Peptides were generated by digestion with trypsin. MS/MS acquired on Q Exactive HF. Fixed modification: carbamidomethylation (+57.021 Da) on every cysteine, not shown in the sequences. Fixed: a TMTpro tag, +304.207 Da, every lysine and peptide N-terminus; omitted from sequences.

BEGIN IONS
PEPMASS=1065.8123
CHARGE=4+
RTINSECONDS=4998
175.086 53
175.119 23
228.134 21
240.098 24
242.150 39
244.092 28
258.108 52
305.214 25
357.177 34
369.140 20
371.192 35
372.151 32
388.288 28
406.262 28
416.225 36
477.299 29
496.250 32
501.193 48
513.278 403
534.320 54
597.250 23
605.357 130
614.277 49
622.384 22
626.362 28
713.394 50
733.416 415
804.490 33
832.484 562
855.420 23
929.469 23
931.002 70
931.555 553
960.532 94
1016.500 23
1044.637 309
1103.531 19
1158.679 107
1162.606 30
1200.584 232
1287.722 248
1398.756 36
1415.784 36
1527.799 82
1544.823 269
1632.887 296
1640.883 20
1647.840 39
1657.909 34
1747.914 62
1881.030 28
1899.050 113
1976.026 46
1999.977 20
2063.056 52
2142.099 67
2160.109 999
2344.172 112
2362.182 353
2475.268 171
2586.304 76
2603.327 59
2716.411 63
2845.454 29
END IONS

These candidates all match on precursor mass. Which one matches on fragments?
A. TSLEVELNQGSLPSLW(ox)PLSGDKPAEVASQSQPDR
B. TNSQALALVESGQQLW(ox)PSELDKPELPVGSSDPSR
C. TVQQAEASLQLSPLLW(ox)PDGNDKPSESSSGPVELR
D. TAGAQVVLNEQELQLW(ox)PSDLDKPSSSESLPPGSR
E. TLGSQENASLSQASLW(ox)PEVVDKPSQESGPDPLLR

D, peptide TAGAQVVLNEQELQLW(ox)PSDLDKPSSSESLPPGSR. A count of matched b and y ions gives 3 for A, 2 for B, 5 for C, 34 for D and 2 for E.

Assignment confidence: 0.90
What each peak is: y18+ (2160.109), b6+ (832.484), b7+ (931.555), b5+ (733.416), y5+ (513.278), y19+ (2362.182), b8+ (1044.637), y13+ (1632.887), b12+ (1544.823), b10+ (1287.722), y12+ (1200.584), y20+ (2475.268), b4+ (605.357), b15+ (1899.050), y19-H2O+ (2344.172), b9+ (1158.679), internal PSDLDK (960.532), b12-NH3+ (1527.799), y21-NH3+ (2586.304), y15++ (931.002), y18-H2O+ (2142.099), y22+ (2716.411), y14+ (1747.914), y21+ (2603.327), b3+ (534.320), y17+ (2063.056), internal EQ (258.108), y7+ (713.394), internal NEQE (501.193), y16+ (1976.026), internal LQ (242.150), b11+ (1415.784), b11-NH3+ (1398.756), y4+ (416.225), internal QEL (371.192), internal LNE (357.177), b13+ (1657.909), a6+ (804.490), y5-NH3+ (496.250), internal NEQ (372.151), y23+ (2845.454), b2+ (477.299), y6+ (626.362), b15-H2O+ (1881.030), b1+ (406.262), internal NE (244.092), tag ion (305.214), internal EQ-H2O (240.098), y9+ (929.469), y10+ (1016.500), y1+ (175.119), internal QV (228.134), b13-NH3+ (1640.883), y11+ (1103.531)